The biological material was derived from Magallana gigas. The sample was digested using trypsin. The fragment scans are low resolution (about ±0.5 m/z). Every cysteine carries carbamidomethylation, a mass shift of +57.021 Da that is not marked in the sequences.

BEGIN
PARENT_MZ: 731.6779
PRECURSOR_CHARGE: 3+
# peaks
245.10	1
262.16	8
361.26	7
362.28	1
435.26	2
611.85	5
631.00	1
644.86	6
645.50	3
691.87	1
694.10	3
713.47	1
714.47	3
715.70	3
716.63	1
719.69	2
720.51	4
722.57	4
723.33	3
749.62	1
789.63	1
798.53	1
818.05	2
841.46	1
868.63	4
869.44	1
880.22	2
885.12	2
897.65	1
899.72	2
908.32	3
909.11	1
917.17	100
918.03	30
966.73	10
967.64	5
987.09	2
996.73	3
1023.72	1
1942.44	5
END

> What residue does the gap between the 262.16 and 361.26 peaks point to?
For a gap of 99.10, the match is valine (V), with residue mass 99.07.

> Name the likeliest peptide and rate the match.
FNVPTGFGIHQSM(ox)NPDPYR (very strong)

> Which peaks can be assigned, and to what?
262.16 → b2
361.26 → b3
362.28 → b3 isotope
435.26 → y3
611.85 → y16(3+)
644.86 → y17(3+)
715.70 → y12(2+)
818.05 → y14(2+)
868.63 → y15(2+)
880.22 → b16(2+)
917.17 → y16(2+)
966.73 → y17(2+)

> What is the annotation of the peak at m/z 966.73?
For m/z 966.73, the assignment is y17(2+): the last 17 residues (VPTGFGIHQSMNPDPYR), charge 2+.

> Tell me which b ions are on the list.
b2, b3 and b16.

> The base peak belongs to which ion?
The peak at m/z 917.17 is assigned to y16(2+), which represents the last 16 residues (PTGFGIHQSMNPDPYR), charge 2+.

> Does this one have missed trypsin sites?
Zero missed sites.